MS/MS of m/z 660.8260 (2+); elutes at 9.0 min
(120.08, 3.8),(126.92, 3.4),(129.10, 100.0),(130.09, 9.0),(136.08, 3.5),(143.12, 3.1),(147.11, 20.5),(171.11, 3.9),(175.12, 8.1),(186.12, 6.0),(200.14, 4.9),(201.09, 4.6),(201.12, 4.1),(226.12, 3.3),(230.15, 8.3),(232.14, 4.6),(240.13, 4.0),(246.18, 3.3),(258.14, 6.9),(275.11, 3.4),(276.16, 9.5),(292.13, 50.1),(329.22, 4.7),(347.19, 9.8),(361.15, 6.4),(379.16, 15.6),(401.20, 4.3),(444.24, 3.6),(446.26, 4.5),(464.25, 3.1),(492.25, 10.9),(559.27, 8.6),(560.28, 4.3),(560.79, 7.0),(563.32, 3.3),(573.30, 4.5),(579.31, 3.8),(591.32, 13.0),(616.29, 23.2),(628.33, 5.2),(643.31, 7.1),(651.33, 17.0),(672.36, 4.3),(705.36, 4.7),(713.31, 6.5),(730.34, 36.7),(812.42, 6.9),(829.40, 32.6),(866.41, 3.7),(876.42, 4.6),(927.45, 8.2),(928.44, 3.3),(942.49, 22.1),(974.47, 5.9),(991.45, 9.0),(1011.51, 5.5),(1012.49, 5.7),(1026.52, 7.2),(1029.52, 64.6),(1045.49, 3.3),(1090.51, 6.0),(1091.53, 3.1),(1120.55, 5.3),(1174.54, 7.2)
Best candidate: M[+31.9898]KSLVNGPDAEK
Confidence: 90%
Elemental formula: C54H93N15O21S | Theoretical neutral mass: 1319.6391 Da | Precursor error: -1.3 ppm | Bond coverage: 10 of 11
Peak labels: [(129.10, "y1-H2O"), (130.09, "y1-NH3"), (147.11, "y1"), (201.09, "int AE"), (201.12, "int SL"), (258.14, "y2-H2O"), (275.11, "b2-NH3"), (276.16, "y2"), (292.13, "b2"), (329.22, "int KSL"), (347.19, "y3"), (361.15, "b3-H2O"), (379.16, "b3"), (464.25, "a4"), (492.25, "b4"), (559.27, "y5"), (563.32, "a5"), (579.31, "y11++"), (591.32, "b5"), (616.29, "y6"), (705.36, "b6"), (713.31, "y7-NH3"), (730.34, "y7"), (829.40, "y8"), (942.49, "y9"), (974.47, "b9"), (1011.51, "y10-H2O"), (1012.49, "y10-NH3"), (1029.52, "y10"), (1045.49, "b10"), (1174.54, "b11")]

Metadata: The peptides result from digestion with trypsin. Spectra were acquired by HCD fragmentation.